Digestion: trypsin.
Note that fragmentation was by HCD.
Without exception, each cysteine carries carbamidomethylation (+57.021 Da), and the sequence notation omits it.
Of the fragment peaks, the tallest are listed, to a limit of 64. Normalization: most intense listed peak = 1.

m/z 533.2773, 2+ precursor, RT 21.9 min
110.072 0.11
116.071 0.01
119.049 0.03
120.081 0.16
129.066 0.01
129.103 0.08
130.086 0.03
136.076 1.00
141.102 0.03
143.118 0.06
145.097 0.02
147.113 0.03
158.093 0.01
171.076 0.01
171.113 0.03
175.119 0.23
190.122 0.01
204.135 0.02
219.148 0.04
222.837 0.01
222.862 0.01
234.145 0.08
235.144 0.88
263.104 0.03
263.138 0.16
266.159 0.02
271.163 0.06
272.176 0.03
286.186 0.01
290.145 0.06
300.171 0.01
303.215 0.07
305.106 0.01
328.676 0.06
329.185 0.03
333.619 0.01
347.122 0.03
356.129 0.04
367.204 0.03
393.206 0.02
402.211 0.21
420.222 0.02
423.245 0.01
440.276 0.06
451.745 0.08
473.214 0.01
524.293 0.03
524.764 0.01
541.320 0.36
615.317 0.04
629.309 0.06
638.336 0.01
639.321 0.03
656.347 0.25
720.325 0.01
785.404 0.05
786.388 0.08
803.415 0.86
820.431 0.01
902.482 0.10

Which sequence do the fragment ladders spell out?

The precursor is at m/z 533.2773, its charge is 2+, and its neutral mass is 1064.540 Da.

y ladder from the C-terminus, baseline water + proton = 19.018:
y1 175.119: +156.101 = R
y2 303.215: +128.096 = K
y3 440.276: +137.061 = H
y4 541.320: +101.044 = T
y5 656.347: +115.027 = D
y6 803.415: +147.068 = F
y7 902.482: +99.067 = V
From the final y ion to the full peptide (MH+): 163.07 = Y

The assignment is YVFDTHKR, and calculation gives its mass as 1064.540 Da.

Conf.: 99%
Annotation:
136.076 → Imm-Y
235.144 → a(2)
803.415 → y(6)
541.320 → y(4)
656.347 → y(5)
175.119 → y(1)
402.211 → y(6)^2
120.081 → Imm-F
263.138 → b(2)
110.072 → Imm-H
902.482 → y(7)
786.388 → y(6)-NH3
451.745 → y(7)^2
303.215 → y(2)
440.276 → y(3)
271.163 → y(4)^2
328.676 → y(5)^2
785.404 → y(6)-H2O
639.321 → y(5)-NH3
524.293 → y(4)-NH3
263.104 → internal-FD
393.206 → y(6)-H2O^2
266.159 → internal-HK
286.186 → y(2)-NH3
423.245 → y(3)-NH3
524.764 → parent-NH3^2
638.336 → y(5)-H2O
158.093 → y(1)-NH3